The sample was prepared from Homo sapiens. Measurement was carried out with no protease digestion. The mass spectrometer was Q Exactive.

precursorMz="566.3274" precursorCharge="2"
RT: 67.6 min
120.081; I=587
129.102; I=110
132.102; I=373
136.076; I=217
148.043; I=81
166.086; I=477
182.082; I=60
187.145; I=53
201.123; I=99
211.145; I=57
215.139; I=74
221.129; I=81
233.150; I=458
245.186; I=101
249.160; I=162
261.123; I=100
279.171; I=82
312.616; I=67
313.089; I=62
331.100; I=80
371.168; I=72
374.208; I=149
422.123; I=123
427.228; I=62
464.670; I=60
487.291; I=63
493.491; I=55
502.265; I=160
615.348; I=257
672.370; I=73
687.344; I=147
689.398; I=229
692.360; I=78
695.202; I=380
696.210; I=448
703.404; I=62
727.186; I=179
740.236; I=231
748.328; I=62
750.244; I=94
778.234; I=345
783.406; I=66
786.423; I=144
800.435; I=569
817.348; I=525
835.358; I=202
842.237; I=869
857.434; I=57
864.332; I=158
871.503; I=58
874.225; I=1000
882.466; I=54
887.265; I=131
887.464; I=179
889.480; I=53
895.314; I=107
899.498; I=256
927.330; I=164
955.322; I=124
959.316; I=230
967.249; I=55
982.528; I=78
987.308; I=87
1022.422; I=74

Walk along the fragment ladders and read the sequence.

The precursor's neutral mass is 1130.640 Da, given m/z 566.3274 and charge 2+.

The b ions, taken from the N-terminus, build up from a proton (1.007):
b2 211.145: +210.138 = possibly L/I + P
b3 374.208: +163.063 = Y
b4 487.291: +113.083 = L/I
b5 615.348: +128.057 = Q
b6 672.370: +57.022 = G
b7 800.435: +128.065 = Q
b8 899.498: +99.063 = V
Last b -> MH+ - H2O (whole peptide): 214.14 = possibly L/I + T

Partial sequence: [210.138 Da]YLQGQV[214.14 Da]. Read L as L or I.

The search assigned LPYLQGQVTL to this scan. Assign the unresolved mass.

LP weighs 210.137, for the gap of 210.138.
TL weighs 214.132, for the gap of 214.14.
Calculated mass 1130.634 Da; observed 1130.640 Da.

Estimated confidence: 99%
Fragment ions: 800.435 b7 | 233.150 y2 | 132.102 y1 | 615.348 b5 | 899.498 b8 | 136.076 immonium Y | 502.265 int(PYLQ) | 374.208 b3 | 687.344 int(PYLQGQ) | 982.528 b9-18 | 215.139 y2-18 | 672.370 b6 | 783.406 b7-17 | 487.291 b4 | 427.228 int(LQGQ) | 871.503 a8 | 211.145 b2 | 882.466 b8-17